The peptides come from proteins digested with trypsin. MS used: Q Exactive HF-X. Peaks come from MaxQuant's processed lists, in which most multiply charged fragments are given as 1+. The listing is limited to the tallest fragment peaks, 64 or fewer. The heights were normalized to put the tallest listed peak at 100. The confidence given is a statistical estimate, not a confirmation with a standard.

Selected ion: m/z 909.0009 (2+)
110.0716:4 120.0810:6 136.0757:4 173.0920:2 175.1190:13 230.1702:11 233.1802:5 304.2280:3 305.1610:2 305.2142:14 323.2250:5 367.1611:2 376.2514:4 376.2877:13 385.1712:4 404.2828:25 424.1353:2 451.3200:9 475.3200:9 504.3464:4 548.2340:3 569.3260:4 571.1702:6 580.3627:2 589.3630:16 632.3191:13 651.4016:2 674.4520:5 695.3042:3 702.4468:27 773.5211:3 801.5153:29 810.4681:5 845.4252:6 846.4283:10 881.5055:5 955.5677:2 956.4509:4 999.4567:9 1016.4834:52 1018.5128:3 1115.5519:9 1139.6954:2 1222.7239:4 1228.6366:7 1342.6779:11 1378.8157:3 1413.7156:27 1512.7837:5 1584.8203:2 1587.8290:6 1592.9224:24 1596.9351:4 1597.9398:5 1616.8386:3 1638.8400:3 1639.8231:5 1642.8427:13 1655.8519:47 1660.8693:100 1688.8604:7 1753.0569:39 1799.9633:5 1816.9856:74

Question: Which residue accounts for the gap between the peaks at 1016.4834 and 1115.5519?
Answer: The spacing comes out at 99.0685. That corresponds to valine (V), residue mass 99.0684.

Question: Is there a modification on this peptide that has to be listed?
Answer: Yes. On the peptide: a TMTpro tag on the N-terminus.

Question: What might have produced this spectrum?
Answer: (tmtpro)-VANLVPGTEYFFR
Reliability: 0.99

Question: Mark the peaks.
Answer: 1816.99 precursor, 1016.48 y8, 801.52 b5, 1413.72 y12, 702.45 b4, 404.28 b1, 589.36 b3, 305.21 whole tag, 632.32 y4, 376.29 a1, 175.12 y1, 1342.68 y11, 1115.55 y9, 999.46 y8-17, 475.32 b2, 1228.64 y10, 120.08 immonium F, 674.45 a4, 385.17 internal PGTE, 136.08 immonium Y, 548.23 internal PGTEY, 773.52 a5, 695.30 internal PGTEYF, 305.16 y2-17

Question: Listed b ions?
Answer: b1, b2, b3, b4 and b5.